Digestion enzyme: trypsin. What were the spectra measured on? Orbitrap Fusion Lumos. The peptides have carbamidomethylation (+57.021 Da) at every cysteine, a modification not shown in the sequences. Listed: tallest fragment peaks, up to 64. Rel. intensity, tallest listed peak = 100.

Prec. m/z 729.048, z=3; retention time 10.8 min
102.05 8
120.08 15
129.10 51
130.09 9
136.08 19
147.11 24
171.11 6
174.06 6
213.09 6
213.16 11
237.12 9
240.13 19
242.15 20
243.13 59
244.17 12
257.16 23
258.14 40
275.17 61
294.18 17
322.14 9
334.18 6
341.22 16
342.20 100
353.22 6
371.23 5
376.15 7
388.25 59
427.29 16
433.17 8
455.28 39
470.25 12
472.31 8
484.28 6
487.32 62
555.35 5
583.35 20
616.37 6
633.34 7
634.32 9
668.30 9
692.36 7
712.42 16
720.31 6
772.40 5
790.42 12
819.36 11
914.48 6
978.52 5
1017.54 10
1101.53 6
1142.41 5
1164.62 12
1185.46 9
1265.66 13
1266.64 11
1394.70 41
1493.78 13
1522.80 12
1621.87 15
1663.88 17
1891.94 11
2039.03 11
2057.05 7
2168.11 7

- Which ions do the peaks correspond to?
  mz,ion
147.11,y1 +K
294.18,y2 +F
634.32,y5 +PNE
790.42,y6 +R
1017.54,y8 +NL
1164.62,y9 +F
1265.66,y10 +T
633.34,y10++
1394.70,y11 +E
1493.78,y12 +V
1663.88,y14 +GL
258.14,b2 +KE
692.36,b6
1891.94,b16
2039.03,b17 +F
129.10,y1-H2O
130.09,y1-NH3
240.13,b2-H2O
322.14,TYG internal
334.18,YGL internal
342.20,LVE internal
102.05,immonium E
120.08,immonium F
136.08,immonium Y

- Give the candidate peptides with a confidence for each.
  KETYGLVETFNLRPNEFK (99%)

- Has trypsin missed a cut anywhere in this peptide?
  1; cleavage was missed after K1.